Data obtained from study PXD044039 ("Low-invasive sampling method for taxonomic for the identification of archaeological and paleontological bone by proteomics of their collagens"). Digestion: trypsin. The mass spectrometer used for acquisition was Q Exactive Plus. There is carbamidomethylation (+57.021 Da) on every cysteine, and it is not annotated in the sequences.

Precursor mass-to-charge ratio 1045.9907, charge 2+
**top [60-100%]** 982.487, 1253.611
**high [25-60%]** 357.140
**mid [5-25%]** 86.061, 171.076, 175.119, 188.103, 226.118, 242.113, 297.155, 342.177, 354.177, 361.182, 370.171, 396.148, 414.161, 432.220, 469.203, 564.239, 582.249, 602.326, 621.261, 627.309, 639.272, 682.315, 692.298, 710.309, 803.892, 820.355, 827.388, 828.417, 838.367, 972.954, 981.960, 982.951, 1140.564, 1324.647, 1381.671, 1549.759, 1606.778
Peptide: GSPGSDGPAGAPGTPGPQ(+0.98)GIAGQ(+0.98)R
Assignment confidence: 0.85
Other candidates: none in contention
PTMs: deamidation on Q18 and deamidation on Q23
Monoisotopic mass: 2089.9665 Da
Precursor error: +0.2 ppm
Intensity explained: 39%
Bond coverage: 8 of 23
Protein match: Collagen alpha-1(I) chain (COL1A1, A0A250Y7T0)
Position in protein: 931-954
Measured neutral mass: 2089.967 Da
Stretches of unproven order: G1-P3, G4-P12, G13-T14, P15-G16, P17-Q18, G19-I20, G22-Q23
Marked peaks: y(1) = 175.119; internal GPA = 226.118; b(3) = 242.113; internal PAGA = 297.155; internal PGSD = 357.140; y(3) = 361.182; internal PGSDG = 414.161; y(4) = 432.220; y(6) = 602.326; y(8) = 828.417; y(10) = 982.487; y(12) = 1140.564